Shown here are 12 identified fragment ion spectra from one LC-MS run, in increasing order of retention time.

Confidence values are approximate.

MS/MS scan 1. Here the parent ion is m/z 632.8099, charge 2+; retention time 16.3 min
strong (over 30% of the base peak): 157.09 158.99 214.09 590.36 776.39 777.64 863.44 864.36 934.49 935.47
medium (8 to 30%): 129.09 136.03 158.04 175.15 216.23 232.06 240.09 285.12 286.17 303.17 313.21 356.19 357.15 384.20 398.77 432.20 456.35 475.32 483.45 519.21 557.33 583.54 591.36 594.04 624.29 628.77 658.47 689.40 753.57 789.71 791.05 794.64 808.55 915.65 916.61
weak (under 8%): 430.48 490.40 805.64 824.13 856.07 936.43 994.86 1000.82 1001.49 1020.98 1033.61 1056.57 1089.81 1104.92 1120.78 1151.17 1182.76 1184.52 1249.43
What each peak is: {"175.15": "y1", "303.17": "y2", "432.20": "y3", "519.21": "y4", "590.36": "y5", "689.40": "y6", "776.39": "y7", "863.44": "y8", "934.49": "y9", "1033.61": "y10", "232.06": "b3", "157.09": "y1-H2O", "285.12": "y2-H2O", "214.09": "b3-H2O", "313.21": "b4-H2O", "384.20": "b5-H2O", "591.36": "y5 isotope", "935.47": "y9 isotope"}
Potential peptides:
#1 GSSVASSVASEQR | high
Formula: C49H85N17O22
Theoretical neutral mass: 1263.6055 Da
Mass error: -0.2 ppm
Protein match: MKIAA0297 protein (Tecpr2, Q6ZQE1)
Order not fixed by the main ion series: G1-S3

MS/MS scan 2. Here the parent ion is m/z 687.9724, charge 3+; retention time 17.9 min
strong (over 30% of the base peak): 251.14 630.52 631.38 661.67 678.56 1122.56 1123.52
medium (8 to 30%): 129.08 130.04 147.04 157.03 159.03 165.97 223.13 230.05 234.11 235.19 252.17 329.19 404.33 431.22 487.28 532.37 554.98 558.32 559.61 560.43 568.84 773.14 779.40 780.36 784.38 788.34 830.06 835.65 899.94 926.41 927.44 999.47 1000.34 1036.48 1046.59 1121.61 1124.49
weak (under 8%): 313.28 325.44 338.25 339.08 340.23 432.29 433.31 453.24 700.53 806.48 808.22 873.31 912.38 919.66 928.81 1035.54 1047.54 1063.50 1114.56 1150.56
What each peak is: {"404.33": "y4", "779.40": "y7", "926.41": "y8", "1063.50": "y9", "532.37": "y9++", "1150.56": "y10", "788.34": "y14++", "487.28": "b5", "784.38": "b8", "912.38": "b9", "999.47": "b10", "568.84": "b11++", "830.06": "b15++", "329.19": "y3-H2O", "899.94": "b17-H2O++", "129.08": "a1", "780.36": "y7 isotope", "927.44": "y8 isotope", "1000.34": "b10 isotope"}
Potential peptides:
#1 RGSGEPAEQSHFMEDGTAR | fairly high
Formula: C83H128N28O32S
Theoretical neutral mass: 2060.8970 Da
Mass error: -0.8 ppm
Protein match: Caskin-1 (Caskin1, Q6P9K8)
Order not fixed by the main ion series: R1-E5, P6-E8, M13-D15, G16-R19

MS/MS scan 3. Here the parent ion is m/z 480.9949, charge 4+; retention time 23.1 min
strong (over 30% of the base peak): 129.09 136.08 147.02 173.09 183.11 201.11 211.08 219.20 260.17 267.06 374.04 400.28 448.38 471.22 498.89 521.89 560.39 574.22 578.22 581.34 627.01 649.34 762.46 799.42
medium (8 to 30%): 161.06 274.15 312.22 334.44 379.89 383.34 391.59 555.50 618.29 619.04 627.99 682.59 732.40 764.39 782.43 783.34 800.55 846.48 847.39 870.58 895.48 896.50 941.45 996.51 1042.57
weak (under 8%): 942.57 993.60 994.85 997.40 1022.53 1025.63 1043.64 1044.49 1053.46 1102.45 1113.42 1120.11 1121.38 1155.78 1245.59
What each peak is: {"274.15": "y2", "782.43": "y6", "391.59": "y6++", "895.48": "y7", "448.38": "y7++", "996.51": "y8", "498.89": "y8++", "555.50": "y9++", "764.39": "y6-H2O", "682.59": "y12-H2O++", "870.58": "y16-H2O++", "267.06": "a2", "618.29": "b12-H2O++ or y11-H2O++", "627.01": "b12++ or y11++", "136.08": "immonium Y", "997.40": "y8 isotope"}
Potential peptides:
#1 YMTSGQGSLTLNHKEVR | fairly high
Formula: C81H133N25O27S
Theoretical neutral mass: 1919.9523 Da
Mass error: -1.0 ppm
Protein match: Rho GTPase-activating protein 32 (Arhgap32, Q811P8)
Order not fixed by the main ion series: Y1-S8, N12-E15, V16-R17

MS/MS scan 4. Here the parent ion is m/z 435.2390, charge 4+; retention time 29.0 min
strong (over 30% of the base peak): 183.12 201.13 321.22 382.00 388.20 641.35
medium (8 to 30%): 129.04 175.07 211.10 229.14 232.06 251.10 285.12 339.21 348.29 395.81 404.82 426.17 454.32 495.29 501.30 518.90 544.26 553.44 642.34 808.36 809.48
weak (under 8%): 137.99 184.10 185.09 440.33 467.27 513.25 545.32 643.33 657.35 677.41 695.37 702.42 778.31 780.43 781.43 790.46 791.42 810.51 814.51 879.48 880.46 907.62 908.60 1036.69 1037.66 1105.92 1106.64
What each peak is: {"175.07": "y1", "232.06": "y2", "388.20": "y4", "501.30": "y5", "251.10": "y5++", "702.42": "y7", "285.12": "b2", "348.29": "b6++", "808.36": "b7", "404.82": "b7++", "907.62": "b8", "454.32": "b8++", "518.90": "b9++", "513.25": "y10-H2O++", "677.41": "b6-H2O", "791.42": "b7-NH3", "395.81": "b7-H2O++", "553.44": "b10-H2O++", "780.43": "a7"}
Potential peptides:
#1 QRHSVSIVESNLGVGR | high
Formula: C72H124N26O24
Theoretical neutral mass: 1736.9282 Da
Mass error: -0.7 ppm
Protein match: Rap guanine nucleotide exchange factor 2 (Rapgef2, Q8CHG7)
Order not fixed by the main ion series: Q1-R2, H3-S6, S10-N11, G13-V14

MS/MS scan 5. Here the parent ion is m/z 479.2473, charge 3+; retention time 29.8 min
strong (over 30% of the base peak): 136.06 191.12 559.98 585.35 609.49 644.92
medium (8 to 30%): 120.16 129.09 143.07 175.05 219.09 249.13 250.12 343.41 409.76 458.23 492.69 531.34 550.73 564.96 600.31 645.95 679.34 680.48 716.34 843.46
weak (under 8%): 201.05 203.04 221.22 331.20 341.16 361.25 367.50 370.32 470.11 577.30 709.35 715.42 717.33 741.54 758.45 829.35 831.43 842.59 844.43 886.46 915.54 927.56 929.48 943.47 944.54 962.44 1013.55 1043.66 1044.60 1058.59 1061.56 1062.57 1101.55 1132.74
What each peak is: {"175.05": "y1", "331.20": "y2", "1061.56": "y10", "531.34": "y10++", "559.98": "y11++", "609.49": "y12++", "644.92": "y13++", "219.09": "b2", "715.42": "y6-H2O", "716.34": "y6-NH3", "886.46": "y8-NH3", "943.47": "y9-NH3", "1101.55": "y11-NH3", "550.73": "y11-H2O++", "600.31": "y12-H2O++", "201.05": "b2-H2O", "458.23": "b5-H2O", "343.41": "b8-H2O++", "191.12": "a2", "120.16": "immonium F", "717.33": "y6-NH3 isotope", "1062.57": "y10 isotope"}
Potential peptides:
#1 FAVGTGGLGSEERR | high
Formula: C60H98N20O21
Theoretical neutral mass: 1434.7215 Da
Mass error: -1.0 ppm
Protein match: Beta-1,3-galactosyltransferase 6 (B3galt6, Q91Z92)
Order not fixed by the main ion series: T5-E12

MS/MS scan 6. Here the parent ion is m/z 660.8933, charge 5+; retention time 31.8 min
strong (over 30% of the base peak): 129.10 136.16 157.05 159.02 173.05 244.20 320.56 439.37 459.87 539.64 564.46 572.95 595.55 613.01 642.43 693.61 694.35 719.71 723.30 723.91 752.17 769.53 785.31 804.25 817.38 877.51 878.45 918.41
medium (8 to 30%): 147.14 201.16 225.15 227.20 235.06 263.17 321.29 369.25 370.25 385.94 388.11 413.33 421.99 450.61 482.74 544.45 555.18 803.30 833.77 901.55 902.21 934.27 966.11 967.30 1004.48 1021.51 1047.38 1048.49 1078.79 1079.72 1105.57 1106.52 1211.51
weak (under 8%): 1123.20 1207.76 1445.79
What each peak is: {"147.14": "y1", "1211.51": "y12", "1445.79": "y14", "723.30": "y14++", "482.74": "y14+++", "901.55": "y17++", "719.71": "y20+++", "752.17": "y21+++", "833.77": "y23+++", "225.15": "b2", "388.11": "b3", "263.17": "b4++", "320.56": "b5++", "803.30": "b6", "918.41": "b7", "459.87": "b7++", "1047.38": "b8", "572.95": "b9++", "129.10": "y1-H2O", "201.16": "y2-NH3", "1021.51": "y19-H2O++", "785.31": "b6-H2O", "136.16": "immonium Y", "159.02": "immonium W", "1048.49": "b8 isotope"}
Potential peptides:
#1 HSYHDYDEPPEEGLWPHDEGGPGRHTSAK | high
Formula: C144H198N42O49
Theoretical neutral mass: 3299.4293 Da
Mass error: +0.3 ppm
Protein match: Protein bassoon (Bsn, O88737)
Order not fixed by the main ion series: H1-S2, P10-E12, G13-W15, P16-H17, D18-A28

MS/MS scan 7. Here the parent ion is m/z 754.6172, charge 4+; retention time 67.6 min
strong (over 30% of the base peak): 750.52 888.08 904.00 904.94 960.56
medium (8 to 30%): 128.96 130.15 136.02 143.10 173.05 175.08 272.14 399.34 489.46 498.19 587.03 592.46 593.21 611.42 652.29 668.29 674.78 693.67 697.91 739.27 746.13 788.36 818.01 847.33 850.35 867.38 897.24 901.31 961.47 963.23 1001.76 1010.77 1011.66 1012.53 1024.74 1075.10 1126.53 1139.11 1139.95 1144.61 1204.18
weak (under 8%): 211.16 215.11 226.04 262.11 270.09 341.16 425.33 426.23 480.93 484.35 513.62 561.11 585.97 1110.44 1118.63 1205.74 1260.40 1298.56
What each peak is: {"262.11": "y2", "399.34": "y3", "498.19": "y4", "611.42": "y5", "739.27": "y6", "867.38": "y7", "904.00": "b15++", "960.56": "b16++", "1010.77": "b17++", "1075.10": "b18++", "1139.11": "b19++", "128.96": "y1-H2O", "593.21": "y5-H2O", "850.35": "y7-NH3", "270.09": "b3-H2O", "173.05": "a2"}
Potential peptides:
#1 ISSMEGERLREEMEEITQQQLVHDK | fairly high
Formula: C124H207N37O46S2
Theoretical neutral mass: 3014.4437 Da
Mass error: -1.3 ppm
Protein match: Serine/threonine-protein kinase mTOR (Mtor, Q9JLN9)
Order not fixed by the main ion series: I1-E15, D24-K25

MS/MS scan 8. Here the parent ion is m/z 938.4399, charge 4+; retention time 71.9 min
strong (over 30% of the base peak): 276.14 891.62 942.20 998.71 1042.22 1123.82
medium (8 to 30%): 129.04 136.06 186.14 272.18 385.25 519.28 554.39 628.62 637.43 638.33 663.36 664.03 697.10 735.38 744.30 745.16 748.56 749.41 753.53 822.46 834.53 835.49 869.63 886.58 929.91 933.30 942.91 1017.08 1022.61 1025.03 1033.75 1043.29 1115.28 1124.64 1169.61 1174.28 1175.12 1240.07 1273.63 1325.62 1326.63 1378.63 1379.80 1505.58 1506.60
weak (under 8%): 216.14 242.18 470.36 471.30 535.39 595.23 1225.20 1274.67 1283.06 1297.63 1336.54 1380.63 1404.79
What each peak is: {"276.14": "y2", "519.28": "y4", "735.38": "y6", "822.46": "y7", "1022.61": "y9", "1169.61": "y10", "1325.62": "y12", "663.36": "y12++", "748.56": "y14++", "834.53": "y16++", "891.62": "y17++", "942.20": "y18++", "998.71": "y19++", "1042.22": "y20++", "1123.82": "y21++", "1174.28": "y22++", "1240.07": "y23++", "242.18": "b2", "886.58": "b9", "1273.63": "b13", "637.43": "b13++", "1404.79": "b14", "1505.58": "b15", "753.53": "b15++", "595.23": "b6-H2O", "136.06": "immonium Y", "1274.67": "b13 isotope", "1326.63": "y12 isotope", "1506.60": "b15 isotope"}
Potential peptides:
#1 IKANDADTGSNADMTYSITNGDGIGVFSISTDKDTR | high
Formula: C155H248N44O62S
Theoretical neutral mass: 3749.7326 Da
Mass error: -0.6 ppm
Protein match: Cadherin 18 (Cdh18, E9Q9Q6)
Order not fixed by the main ion series: I1-K2, A3-G9, S10-D13, G21-D22, G23-I24, G25-V26, S28-I29, T31-D32, K33-D34, T35-R36

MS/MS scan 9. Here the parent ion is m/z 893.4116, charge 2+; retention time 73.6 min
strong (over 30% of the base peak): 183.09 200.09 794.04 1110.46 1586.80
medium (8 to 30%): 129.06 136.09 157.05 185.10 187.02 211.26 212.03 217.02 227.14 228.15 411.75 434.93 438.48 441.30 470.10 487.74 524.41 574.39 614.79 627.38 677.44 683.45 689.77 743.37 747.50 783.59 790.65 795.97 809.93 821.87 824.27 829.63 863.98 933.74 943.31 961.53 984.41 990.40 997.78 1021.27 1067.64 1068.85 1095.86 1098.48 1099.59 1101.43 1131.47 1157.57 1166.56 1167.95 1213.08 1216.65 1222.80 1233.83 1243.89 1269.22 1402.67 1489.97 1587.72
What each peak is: {"441.30": "y3", "627.38": "y5", "984.41": "y8", "1099.59": "y9", "614.79": "y10++", "1402.67": "y12", "1586.80": "y14", "794.04": "y14++", "200.09": "b2", "129.06": "y1-H2O", "183.09": "b2-NH3", "1131.47": "a11", "1587.72": "y14 isotope"}
Potential peptides:
#1 AQPSSSEDELDSVFFK | high
Formula: C78H116N18O30
Theoretical neutral mass: 1784.8105 Da
Mass error: -1.0 ppm
Protein match: Rho GTPase-activating protein 21 (Arhgap21, Q6DFV3)
Order not fixed by the main ion series: A1-Q2, P3-S4, E9-D11, S12-V13, F14-K16

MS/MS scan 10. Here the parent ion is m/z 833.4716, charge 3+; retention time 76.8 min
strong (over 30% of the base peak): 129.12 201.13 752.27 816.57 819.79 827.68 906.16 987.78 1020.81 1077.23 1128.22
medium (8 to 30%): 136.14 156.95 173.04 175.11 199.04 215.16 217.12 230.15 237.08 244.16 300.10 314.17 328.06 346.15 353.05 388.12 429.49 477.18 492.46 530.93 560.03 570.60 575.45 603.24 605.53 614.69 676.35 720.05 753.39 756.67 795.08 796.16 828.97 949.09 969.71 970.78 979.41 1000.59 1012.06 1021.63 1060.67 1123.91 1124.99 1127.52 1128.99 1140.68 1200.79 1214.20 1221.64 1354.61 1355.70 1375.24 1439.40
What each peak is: {"477.18": "y5", "816.57": "y8", "1060.67": "y10", "530.93": "y10++", "906.16": "y17++", "1020.81": "y19++", "1077.23": "y20++", "1127.52": "y21++", "752.27": "y21+++", "796.16": "y22+++", "346.15": "b3", "720.05": "b13++", "129.12": "y1-H2O", "1140.68": "b10-NH3", "217.12": "a2", "1000.59": "a9", "827.68": "precursor-H2O+++"}
Potential peptides:
#1 LMTLTKPSREAPLPFILLGGSEK | fairly high
Formula: C114H192N28O32S
Theoretical neutral mass: 2497.3978 Da
Mass error: -1.9 ppm
Protein match: Rap guanine nucleotide exchange factor 2 (Rapgef2, Q8CHG7)
Order not fixed by the main ion series: T5-K6, P7-L13, P14-F15, G19-K23

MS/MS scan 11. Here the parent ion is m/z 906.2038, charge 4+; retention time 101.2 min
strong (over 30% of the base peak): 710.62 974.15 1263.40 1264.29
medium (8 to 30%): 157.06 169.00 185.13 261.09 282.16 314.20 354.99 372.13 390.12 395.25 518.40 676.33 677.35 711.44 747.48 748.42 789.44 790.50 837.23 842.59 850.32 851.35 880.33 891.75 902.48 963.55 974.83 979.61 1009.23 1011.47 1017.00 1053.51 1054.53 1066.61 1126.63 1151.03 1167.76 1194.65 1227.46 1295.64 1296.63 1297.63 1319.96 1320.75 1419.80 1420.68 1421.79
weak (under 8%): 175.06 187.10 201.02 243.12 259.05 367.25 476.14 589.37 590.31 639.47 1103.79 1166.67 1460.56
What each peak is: {"175.06": "y1", "747.48": "y7", "850.32": "y8", "963.55": "y9", "1126.63": "y10", "1263.40": "y23++", "842.59": "y23+++", "1319.96": "y24++", "880.33": "y24+++", "1460.56": "y27++", "974.15": "y27+++", "1017.00": "y28+++", "1103.79": "y30+++", "185.13": "b2", "314.20": "b3", "1194.65": "b11", "243.12": "y5-H2O++", "1166.67": "a11", "157.06": "a2 or y1-H2O", "748.42": "y7 isotope"}
Potential peptides:
#1 LAEMEEPALLPGENIKDMAKDVTYICPFTGAVR | fairly high
Formula: C160H257N39O50S3
Theoretical neutral mass: 3620.7929 Da
Mass error: -1.9 ppm
Protein match: Phosphatidylinositol-3,5-bisphosphate 3-phosphatase MTMR2 (Mtmr2, Q9Z2D1)
Order not fixed by the main ion series: L1-A2, M4-E5, P7-L9, G12-T23, P27-V32

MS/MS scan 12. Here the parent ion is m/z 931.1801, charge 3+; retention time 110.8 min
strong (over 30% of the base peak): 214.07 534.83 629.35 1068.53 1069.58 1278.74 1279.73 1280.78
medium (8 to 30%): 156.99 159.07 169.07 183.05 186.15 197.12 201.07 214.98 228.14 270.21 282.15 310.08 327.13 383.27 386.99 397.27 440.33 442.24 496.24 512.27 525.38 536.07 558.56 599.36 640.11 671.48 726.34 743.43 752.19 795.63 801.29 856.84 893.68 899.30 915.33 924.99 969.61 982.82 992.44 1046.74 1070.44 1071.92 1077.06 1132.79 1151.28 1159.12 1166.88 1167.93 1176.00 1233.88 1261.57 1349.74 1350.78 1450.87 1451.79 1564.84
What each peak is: {"629.35": "y5", "1068.53": "y9", "534.83": "y9++", "1278.74": "y11", "640.11": "y11++", "1349.74": "y12", "1450.87": "y13", "726.34": "y13++", "982.82": "y18++", "1176.00": "y22++", "214.07": "b2", "327.13": "b3", "442.24": "b4", "915.33": "b9", "671.48": "b13++", "197.12": "b2-NH3", "310.08": "b3-NH3", "512.27": "b5-NH3", "186.15": "a2", "1069.58": "y9 isotope", "1279.73": "y11 isotope", "1350.78": "y12 isotope"}
Potential peptides:
#1 VNLDSLGESISLLTAPLPQTIHMTLK | fairly high
Formula: C124H211N31O39S
Theoretical neutral mass: 2790.5201 Da
Mass error: -0.6 ppm
Protein match: Guanylate cyclase soluble subunit alpha-2 (Gucy1a2, F8VQK3)
Order not fixed by the main ion series: V1-N2, S5-E8, I10-L13, P16-L17, P18-I21, H22-K26

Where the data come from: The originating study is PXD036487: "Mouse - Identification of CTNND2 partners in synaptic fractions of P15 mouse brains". In terms of species, the sample is from Mus musculus. Conditions of this sample: strain: Swiss; material: brain synaptic membrane fraction; time: postnatal day 15. Enzyme: trypsin. Spectra were recorded on Orbitrap Fusion using HCD fragmentation. Fragment m/z values are accurate only to about 0.5.